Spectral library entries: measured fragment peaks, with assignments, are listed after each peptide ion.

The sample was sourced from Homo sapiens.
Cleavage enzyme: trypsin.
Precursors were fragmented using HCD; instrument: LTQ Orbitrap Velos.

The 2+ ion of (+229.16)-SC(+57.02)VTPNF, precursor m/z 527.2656
102.055/7;102.091/7;110.071/62;120.081/56 Imm-F;136.076/9;166.086/8 y1;167.082/10;175.119/13;176.160/6;184.108/8 int PN-CO;
184.170/7;188.160/11;212.103/21 int PN;230.170/98 tag ion;246.076/6;248.181/8;263.103/7 y2-NH3;280.129/6 y2;314.150/9;317.202/23 b1;
334.229/12;339.178/15;343.254/7;364.702/9;367.229/8;376.276/19;386.224/9;426.248/15;445.120/58;445.261/33;
449.238/36 a2;477.233/100 b2;548.306/49 a3;576.301/45 b3;633.323/11;649.354/12 a4;659.338/12 b4-H2O;677.349/19 b4;893.529/7;894.530/8
Posterior probability: 99%

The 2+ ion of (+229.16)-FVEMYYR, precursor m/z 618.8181
104.053/13 Imm-M;110.071/18;112.087/9 Imm-R-NH3;116.071/11;120.081/19 Imm-F;136.076/100 Imm-Y;158.092/19 y1-NH3;175.119/59 y1;176.160/9;188.160/15;
192.115/15;206.092/14;220.110/25;229.118/25 int VE;230.170/74 tag ion;261.090/8 int EM;267.116/11;299.139/17;319.178/10;321.156/30 y2-NH3;
338.182/10 y2;349.244/17 a1;360.159/10 int VEM;376.187/9;377.239/35 b1;445.120/13;448.221/9;448.312/8 a2;476.307/32 b2;484.219/10 y3-NH3;
501.245/7 y3;577.355/18 a3;605.350/98 b3;632.286/21 y4;708.395/10 a4;736.390/30 b4;761.328/7 y5;860.397/10 y6;1061.476/8;1079.500/39
Posterior probability: 99%

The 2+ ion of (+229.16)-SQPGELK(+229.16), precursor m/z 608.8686
101.071/6 Imm-Q;110.071/18;173.150/5;176.160/15;186.153/4;187.071/5 int GE;188.160/17;230.171/100 tag ion;284.124/18 int PGE;287.192/4;
289.207/23 a1;299.192/8;317.202/61 b1;334.229/15;376.276/43 y1;397.208/7 int PGEL;399.255/6;417.266/41 a2;427.250/12 b2-H2O;444.744/5;
444.771/5;444.965/5;445.120/23;445.261/66 b2;445.298/9;489.360/27 y2;599.335/6 b4;614.351/5;615.348/12;618.402/7 y3;
675.424/16 y4;700.383/12 a5;728.378/22 b5;772.477/69 y5;841.462/6 b6;883.506/7 y6-NH3;987.567/6;1058.604/11;1059.602/31;1062.612/9
Posterior probability: 99%